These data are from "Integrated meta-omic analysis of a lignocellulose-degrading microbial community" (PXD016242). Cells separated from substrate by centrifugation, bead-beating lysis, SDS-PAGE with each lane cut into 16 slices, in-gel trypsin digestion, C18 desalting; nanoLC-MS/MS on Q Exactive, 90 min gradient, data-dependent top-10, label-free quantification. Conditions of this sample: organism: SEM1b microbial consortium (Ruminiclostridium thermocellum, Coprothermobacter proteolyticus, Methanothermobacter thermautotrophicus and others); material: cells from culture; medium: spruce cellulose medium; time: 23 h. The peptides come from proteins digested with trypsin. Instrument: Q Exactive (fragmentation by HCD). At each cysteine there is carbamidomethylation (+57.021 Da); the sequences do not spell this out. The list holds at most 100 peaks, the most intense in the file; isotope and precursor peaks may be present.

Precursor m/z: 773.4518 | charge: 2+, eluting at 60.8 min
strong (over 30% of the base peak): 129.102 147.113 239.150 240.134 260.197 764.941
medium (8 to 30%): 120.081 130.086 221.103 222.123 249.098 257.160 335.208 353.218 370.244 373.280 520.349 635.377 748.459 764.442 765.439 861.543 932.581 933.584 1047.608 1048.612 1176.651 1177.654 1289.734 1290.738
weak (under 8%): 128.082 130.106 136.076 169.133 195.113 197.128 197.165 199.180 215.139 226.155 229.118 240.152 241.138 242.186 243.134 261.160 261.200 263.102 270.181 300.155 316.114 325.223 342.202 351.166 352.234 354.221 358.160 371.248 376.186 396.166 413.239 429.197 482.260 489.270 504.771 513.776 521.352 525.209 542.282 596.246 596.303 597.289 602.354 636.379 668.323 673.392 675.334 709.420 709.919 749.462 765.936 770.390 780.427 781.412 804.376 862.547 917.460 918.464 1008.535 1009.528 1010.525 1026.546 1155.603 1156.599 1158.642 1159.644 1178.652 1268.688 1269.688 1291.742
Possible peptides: {"QKIEDALIDFLLK": "99%"}
Modified residues: none | Elemental formula: C72H120N16O21 | Theoretical neutral mass: 1544.8814 Da | Matched intensity: 86% | Bond coverage: 12 of 12 | Source protein: DUF1911 domain-containing protein (Cthe_2010, A3DGZ5) | Organism: Acetivibrio thermocellus | Residues whose order the peaks leave open: none
Fragment annotation:
imm. F	120.081
y1-H2O	129.102
y1-NH3	130.086
y1-H2O 13C	130.106
y1	147.113
int(IE-CO)	215.139
int(ID)	229.118
b2-H2O	239.150
b2-NH3	240.134
b2-H2O 13C	240.152
b2-NH3 13C	241.138
y2-H2O	242.186
int(IE)	243.134
b2	257.160
y2	260.197
int(FL)	261.160
y2 13C	261.200
int(DF)	263.102
int(DAL)	300.155
int(EDA)	316.114
int(LID)	342.202
b3-H2O	352.234
b3-NH3	353.218
b3-NH3 13C	354.221
int(IED)	358.160
b3	370.244
b3 13C	371.248
y3	373.280
int(IDF)	376.186
int(DALI)	413.239
int(IEDA)	429.197
b4-NH3	482.260
int(LIDF)	489.270
b9-H2O++	504.771
b9++	513.776
y4	520.349
y4 13C	521.352
b5-H2O	596.303
b5-NH3	597.289
y5	635.377
y5 13C	636.379
b6-NH3	668.323
y12++	709.420
y12++ 13C	709.919
y6	748.459
y6 13C	749.462
precursor-H2O++	764.442
precursor-NH3++	764.941
precursor-NH3++ 13C	765.439
precursor-NH3++ 13C2	765.936
b7-H2O	780.427
b7-NH3	781.412
y7	861.543
y7 13C	862.547
y8	932.581
y8 13C	933.584
b9-H2O	1008.535
b9-NH3	1009.528
b9-NH3 13C	1010.525
b9	1026.546
y9	1047.608
y9 13C	1048.612
b10-H2O	1155.603
b10-H2O 13C	1156.599
y10-H2O	1158.642
y10-H2O 13C	1159.644
y10	1176.651
y10 13C	1177.654
y10 13C2	1178.652
b11-H2O	1268.688
b11-H2O 13C	1269.688
y11	1289.734
y11 13C	1290.738
y11 13C2	1291.742